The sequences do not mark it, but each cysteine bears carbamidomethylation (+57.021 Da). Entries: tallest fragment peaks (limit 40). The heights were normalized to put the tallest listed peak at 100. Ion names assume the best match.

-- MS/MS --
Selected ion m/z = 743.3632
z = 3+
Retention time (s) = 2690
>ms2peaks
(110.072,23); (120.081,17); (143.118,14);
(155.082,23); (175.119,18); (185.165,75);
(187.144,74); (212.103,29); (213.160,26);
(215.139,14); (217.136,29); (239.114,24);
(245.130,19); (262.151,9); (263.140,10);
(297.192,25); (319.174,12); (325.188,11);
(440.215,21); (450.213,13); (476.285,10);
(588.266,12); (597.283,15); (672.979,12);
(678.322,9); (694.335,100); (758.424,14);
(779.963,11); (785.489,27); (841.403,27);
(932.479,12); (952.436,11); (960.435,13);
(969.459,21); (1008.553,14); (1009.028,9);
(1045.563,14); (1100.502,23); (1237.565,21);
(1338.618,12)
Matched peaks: y1 +R 175.12; y2 +S 262.15; y3 +G 319.17; y4 +M 450.21; y5 +F 597.28; y6 +P 694.34; y7 +F 841.40; y8 +Q 969.46; y9 +M 1100.50; y10 +H 1237.57; y11 +T 1338.62; b2 +VL 213.16; y8-NH3 952.44; a2 185.17; internal PG 155.08; internal PGG 212.10; internal TH 239.11; internal FP 245.13; internal LPGG 325.19; internal PGGID 440.22; imm H 110.07; imm F 120.08
Top hit: VLPGGIDTHTHMQFPFMGSR
Certainty: high
Could also be: nothing close
Modified residues: none
Theoretical neutral mass: 2227.0667 Da
Matched intensity: 63%
Bond coverage: 12 of 19
Organism: Homo sapiens
Measured neutral mass: 2227.068 Da

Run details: The specimen is from Homo sapiens. Fragmented using HCD.